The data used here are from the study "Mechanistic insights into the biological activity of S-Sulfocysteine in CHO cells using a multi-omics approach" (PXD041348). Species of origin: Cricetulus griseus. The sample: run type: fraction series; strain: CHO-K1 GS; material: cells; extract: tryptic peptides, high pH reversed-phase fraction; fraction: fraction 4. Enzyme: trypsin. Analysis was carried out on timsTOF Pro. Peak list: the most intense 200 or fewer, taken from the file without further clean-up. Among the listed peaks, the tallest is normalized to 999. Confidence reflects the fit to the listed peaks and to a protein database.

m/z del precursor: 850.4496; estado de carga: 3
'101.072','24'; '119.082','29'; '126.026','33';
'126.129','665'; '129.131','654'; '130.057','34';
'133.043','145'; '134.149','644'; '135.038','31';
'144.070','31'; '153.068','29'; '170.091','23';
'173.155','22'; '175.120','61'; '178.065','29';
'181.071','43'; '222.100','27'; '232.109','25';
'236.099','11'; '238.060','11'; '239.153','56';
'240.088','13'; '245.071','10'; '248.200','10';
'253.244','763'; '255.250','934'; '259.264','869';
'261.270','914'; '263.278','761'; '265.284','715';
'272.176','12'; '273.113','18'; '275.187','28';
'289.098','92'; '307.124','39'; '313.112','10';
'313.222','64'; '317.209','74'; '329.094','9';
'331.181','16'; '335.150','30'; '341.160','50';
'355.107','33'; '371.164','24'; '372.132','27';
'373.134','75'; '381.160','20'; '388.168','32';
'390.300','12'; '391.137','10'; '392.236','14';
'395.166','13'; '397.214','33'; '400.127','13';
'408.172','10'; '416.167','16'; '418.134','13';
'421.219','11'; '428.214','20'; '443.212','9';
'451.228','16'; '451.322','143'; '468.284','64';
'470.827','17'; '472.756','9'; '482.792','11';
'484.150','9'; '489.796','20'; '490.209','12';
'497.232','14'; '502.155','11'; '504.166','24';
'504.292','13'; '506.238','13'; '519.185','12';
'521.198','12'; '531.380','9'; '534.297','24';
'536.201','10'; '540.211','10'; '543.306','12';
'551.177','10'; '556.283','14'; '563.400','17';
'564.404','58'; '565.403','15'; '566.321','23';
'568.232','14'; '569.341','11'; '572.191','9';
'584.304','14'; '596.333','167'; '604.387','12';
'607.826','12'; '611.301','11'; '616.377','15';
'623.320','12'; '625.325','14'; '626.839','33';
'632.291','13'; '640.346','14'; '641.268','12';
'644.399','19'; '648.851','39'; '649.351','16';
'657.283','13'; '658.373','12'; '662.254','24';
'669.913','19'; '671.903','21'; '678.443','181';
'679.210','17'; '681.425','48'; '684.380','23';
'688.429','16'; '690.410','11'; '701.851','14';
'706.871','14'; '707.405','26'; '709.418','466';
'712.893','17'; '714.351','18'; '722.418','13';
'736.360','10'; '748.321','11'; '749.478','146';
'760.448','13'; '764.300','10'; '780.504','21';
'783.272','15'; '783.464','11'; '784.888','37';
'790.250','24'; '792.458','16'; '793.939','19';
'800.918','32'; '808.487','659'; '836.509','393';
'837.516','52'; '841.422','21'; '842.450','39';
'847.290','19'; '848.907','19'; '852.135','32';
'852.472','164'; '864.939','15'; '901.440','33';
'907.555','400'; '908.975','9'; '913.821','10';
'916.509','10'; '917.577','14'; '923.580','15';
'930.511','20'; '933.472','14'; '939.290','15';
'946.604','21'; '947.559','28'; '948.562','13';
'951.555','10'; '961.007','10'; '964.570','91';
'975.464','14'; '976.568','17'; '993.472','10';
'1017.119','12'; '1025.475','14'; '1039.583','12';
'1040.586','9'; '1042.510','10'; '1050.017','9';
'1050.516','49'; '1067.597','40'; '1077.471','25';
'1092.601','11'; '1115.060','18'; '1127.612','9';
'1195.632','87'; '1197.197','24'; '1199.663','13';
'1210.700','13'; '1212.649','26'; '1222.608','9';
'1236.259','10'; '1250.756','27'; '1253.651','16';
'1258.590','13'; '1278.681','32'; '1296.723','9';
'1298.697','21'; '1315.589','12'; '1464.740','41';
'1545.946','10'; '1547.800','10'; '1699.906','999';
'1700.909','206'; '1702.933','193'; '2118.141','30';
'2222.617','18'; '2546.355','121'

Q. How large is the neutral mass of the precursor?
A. Evaluating 3 × (m/z − 1.00728) gives 2548.327 Da.

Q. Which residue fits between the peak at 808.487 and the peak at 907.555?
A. Gap of 99.068 observed, consistent with residue mass 99.068 for valine (V).

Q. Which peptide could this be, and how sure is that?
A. (+304.21)-YGALVVC(+57.02)QTC(+57.02)EQSANLK(+304.21)
Confidence: 99%

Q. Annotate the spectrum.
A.
101.072,Q immonium
126.129,tag reporter
129.131,tag reporter
133.043,C(cam) immonium
134.149,tag reporter
451.322,y1
468.284,b1
482.792,y6++
519.185,internal-QTC(+57.02)E
564.404,y2
565.403,y2 iso1
596.333,b3
678.443,y3
681.425,a4
709.418,b4
749.478,y4
808.487,b5
836.509,y5
837.516,y5 iso1
907.555,b6
947.559,y6-NH3
948.562,y6-NH3 iso1
964.570,y6
1039.583,a7
1040.586,a7 iso1
1067.597,b7
1195.632,b8
1253.651,y8
1278.681,b9-H2O
1464.740,y10-H2O

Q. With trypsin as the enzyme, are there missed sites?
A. Missed sites: 0.